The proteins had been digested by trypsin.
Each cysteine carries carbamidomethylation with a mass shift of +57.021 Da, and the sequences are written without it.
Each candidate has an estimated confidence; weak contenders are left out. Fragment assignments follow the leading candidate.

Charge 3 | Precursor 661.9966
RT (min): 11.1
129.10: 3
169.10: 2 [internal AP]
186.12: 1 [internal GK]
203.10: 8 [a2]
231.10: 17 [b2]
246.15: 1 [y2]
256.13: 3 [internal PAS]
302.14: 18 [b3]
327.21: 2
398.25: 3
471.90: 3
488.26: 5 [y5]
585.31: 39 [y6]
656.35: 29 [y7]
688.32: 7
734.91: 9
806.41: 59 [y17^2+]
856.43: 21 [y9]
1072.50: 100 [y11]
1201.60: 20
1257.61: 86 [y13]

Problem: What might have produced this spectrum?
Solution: TEAAPASVGKTDAEAPGNAAR (confidence 99%)

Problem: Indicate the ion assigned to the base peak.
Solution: m/z 1072.50 represents y11, namely the last 11 residues (TDAEAPGNAAR), charge 1+.

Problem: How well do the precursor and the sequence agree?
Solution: Calc. m/z 661.9959, error +1.1 ppm.

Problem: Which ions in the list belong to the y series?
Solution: y2, y5, y6, y7, y9, y11, y13 and y17.

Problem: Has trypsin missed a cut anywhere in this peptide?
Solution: It contains 1, located after K10.